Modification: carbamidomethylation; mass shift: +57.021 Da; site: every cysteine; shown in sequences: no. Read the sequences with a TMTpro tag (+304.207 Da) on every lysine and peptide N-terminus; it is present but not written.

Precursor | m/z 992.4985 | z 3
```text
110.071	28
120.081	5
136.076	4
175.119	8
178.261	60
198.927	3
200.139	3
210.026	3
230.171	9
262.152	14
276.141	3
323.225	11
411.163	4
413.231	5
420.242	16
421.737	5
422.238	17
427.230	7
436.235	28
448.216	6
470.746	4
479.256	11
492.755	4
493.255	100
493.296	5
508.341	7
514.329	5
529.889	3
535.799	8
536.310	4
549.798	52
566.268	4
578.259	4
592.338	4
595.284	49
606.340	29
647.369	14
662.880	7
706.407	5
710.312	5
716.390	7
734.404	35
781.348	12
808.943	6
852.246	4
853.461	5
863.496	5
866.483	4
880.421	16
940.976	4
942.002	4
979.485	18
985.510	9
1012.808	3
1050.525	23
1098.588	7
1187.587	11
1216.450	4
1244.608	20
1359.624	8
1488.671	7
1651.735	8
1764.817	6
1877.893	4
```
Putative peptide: DLNSHNILLYEDGHAVVADFGESR (confident, 99%)
Modified residues: only the fixed ones
Elemental formula: C124[13C]7H200N34[15N]2O43
Precursor mass error: -0.3 ppm
Intensity explained: 73%
Precursor neutral mass: 2974.474 Da
Residues whose order the peaks leave open: L2-N3, G21-E22
Explained peaks:
```text
110.071	28 immonium H
120.081	5 immonium F
136.076	4 immonium Y
175.119	8 y1+
178.261	60 ?
198.927	3 ?
200.139	3 ?
210.026	3 ?
230.171	9 ?
262.152	14 y2+
276.141	3 ?
323.225	11 ?
411.163	4 ?
413.231	5 ?
420.242	16 b1+
421.737	5 ?
422.238	17 ?
427.230	7 b5-H2O++
436.235	28 b5++
448.216	6 y4+
470.746	4 ?
479.256	11 ?
492.755	4 ?
493.255	100 b6++
493.296	5 ?
508.341	7 ?
514.329	5 ?
529.889	3 ?
535.799	8 ?
536.310	4 ?
549.798	52 b7++
566.268	4 ?
578.259	4 y5-NH3+
592.338	4 ?
595.284	49 y5+
606.340	29 b8++
647.369	14 b3+
662.880	7 b9++
706.407	5 a4+
710.312	5 y6+
716.390	7 b4-H2O+
734.404	35 b4+
781.348	12 y7+
808.943	6 b11++
852.246	4 ?
853.461	5 ?
863.496	5 ?
866.483	4 ?
880.421	16 y8+
940.976	4 ?
942.002	4 ?
979.485	18 y9+
985.510	9 b6+
1012.808	3 ?
1050.525	23 y10+
1098.588	7 b7+
1187.587	11 y11+
1216.450	4 ?
1244.608	20 y12+
1359.624	8 y13+
1488.671	7 y14+
1651.735	8 y15+
1764.817	6 y16+
1877.893	4 y17+
```

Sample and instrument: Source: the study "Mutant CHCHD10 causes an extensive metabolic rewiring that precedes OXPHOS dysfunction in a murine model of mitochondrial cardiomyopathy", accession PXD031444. The biological material was derived from Mus musculus. Sample details: material: heart. enzyme=trypsin. Spectra were acquired by HCD fragmentation; the instrument was Orbitrap Fusion Lumos.